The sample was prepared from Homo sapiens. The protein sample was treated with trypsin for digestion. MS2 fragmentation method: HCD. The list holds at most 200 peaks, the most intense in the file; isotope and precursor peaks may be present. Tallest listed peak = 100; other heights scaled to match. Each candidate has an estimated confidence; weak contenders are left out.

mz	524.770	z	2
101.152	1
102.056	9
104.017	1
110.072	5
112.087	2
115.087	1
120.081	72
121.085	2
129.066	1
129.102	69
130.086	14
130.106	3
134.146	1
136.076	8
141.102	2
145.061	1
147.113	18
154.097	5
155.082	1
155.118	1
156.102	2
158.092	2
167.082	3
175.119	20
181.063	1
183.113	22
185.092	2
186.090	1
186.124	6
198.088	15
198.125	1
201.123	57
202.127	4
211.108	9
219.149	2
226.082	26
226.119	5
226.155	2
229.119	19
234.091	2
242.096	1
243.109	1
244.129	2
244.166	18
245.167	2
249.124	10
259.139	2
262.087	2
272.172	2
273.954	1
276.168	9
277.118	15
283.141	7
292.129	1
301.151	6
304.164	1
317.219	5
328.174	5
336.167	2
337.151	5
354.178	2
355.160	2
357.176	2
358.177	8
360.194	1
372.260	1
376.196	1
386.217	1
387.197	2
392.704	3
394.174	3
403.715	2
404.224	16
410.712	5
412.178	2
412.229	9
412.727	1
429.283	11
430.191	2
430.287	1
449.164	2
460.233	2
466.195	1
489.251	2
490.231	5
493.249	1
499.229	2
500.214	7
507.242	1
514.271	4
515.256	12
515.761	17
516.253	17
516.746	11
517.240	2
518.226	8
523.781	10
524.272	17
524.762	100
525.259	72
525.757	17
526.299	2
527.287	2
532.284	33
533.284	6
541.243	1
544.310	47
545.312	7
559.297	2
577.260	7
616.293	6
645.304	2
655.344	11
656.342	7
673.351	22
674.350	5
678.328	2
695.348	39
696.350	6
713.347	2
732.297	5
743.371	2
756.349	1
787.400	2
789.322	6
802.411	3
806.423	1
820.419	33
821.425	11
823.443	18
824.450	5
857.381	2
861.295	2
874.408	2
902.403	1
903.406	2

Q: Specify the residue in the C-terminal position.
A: Lysine [K].

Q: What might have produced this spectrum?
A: EVFEN[Deamidated]GKPK
Assignment confidence: 99%

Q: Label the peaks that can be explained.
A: 102.056 a1+, 120.081 immonium F, 121.085 immonium F iso1, 129.102 y1-H2O+, 130.086 y1-NH3+, 130.106 y1-H2O+ iso1, 147.113 y1+, 186.124 int. GK, 201.123 a2+, 202.127 a2+ iso1, 211.108 b2-H2O+, 226.155 y2-H2O+, 229.119 b2+, 244.166 y2+, 245.167 y2+ iso1, 249.124 int. FE-CO, 277.118 int. FE, 301.151 int. N[Deamidated]GK, 328.174 y6-H2O++, 358.177 b3-H2O+, 372.260 y3+, 410.712 y7++, 429.283 y4+, 430.191 int. EN[Deamidated]GK, 430.287 y4+ iso1, 449.164 int. FEN[Deamidated]G, 515.761 p-H2O++, 516.253 p-NH3++, 527.287 y5-NH3+, 544.310 y5+, 545.312 y5+ iso1, 655.344 y6-H2O+, 656.342 y6-H2O+ iso1, 673.351 y6+, 674.350 y6+ iso1, 802.411 y7-H2O+, 820.419 y7+, 821.425 y7+ iso1

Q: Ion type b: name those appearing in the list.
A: b2.

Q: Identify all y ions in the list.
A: y1, y2, y3, y4, y5, y6 and y7.